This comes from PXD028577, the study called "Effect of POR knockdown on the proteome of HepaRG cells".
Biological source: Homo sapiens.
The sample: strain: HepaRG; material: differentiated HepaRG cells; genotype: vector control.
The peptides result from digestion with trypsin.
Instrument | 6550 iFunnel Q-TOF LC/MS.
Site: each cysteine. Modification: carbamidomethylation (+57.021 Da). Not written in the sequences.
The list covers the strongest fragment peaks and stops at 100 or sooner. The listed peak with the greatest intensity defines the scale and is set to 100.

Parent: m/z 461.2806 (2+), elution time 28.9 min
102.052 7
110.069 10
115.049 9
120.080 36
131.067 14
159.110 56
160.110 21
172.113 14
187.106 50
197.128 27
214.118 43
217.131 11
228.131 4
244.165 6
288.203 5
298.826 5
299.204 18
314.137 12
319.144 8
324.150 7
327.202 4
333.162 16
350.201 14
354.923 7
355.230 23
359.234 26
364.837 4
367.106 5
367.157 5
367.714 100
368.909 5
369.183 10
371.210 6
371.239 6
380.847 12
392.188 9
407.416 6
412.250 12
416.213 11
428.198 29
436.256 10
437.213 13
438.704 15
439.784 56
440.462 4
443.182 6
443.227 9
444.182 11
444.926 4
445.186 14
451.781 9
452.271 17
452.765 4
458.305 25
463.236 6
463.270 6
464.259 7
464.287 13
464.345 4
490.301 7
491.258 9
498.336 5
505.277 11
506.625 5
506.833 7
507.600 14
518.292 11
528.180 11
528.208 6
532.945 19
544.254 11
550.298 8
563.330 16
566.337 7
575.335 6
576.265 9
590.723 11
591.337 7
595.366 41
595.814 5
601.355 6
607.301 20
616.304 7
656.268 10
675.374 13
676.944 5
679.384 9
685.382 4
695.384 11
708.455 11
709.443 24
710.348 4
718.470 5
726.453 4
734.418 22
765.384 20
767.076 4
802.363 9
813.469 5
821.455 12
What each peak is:
y2 +LR 288.203
y3 +A 359.234
y4 +V 458.305
y5 +H 595.366
y6 +L 708.455
b1 +[+43.0058]-A 115.049
b2 +V 214.118
b3 +L 327.202
b4 +H 464.259
b5 +V 563.330
a3 299.204
p-H2O++ 452.271
p-NH3++ 452.765
H immonium 110.069
Likeliest peptide: [+43.0058]-AVLHVALR
Confidence in the match: 0.80
Also possible: something else (0.20)